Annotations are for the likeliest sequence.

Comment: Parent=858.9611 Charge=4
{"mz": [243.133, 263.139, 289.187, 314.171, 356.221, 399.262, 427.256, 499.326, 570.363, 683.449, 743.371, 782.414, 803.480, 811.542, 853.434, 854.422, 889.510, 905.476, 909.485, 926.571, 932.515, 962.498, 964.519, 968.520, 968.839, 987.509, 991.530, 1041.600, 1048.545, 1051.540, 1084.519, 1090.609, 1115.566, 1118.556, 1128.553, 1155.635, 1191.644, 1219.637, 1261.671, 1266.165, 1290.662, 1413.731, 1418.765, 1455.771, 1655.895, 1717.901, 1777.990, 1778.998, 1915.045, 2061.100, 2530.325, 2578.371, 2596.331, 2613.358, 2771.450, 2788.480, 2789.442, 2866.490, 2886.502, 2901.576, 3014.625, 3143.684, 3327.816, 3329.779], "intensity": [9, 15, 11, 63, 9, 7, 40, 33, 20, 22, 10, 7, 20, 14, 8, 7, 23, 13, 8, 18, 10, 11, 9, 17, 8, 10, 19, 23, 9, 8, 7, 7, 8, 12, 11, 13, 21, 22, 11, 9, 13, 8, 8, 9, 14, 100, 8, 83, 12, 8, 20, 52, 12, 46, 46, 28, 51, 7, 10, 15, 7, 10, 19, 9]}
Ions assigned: no assignments
Hits: no reliable match

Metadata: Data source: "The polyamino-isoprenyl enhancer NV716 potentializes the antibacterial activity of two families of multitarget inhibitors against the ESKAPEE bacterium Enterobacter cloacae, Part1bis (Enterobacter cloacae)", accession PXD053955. The sample was obtained from Enterobacter cloacae. The sample: strain: ATCC 23355; material: cell lysate; extract: streptavidin enrichment of click-labelled proteins. The peptides result from digestion with trypsin. Acquired on Q Exactive Plus. Multiply charged fragments may be listed at their singly charged m/z, since the data were charge-deconvoluted.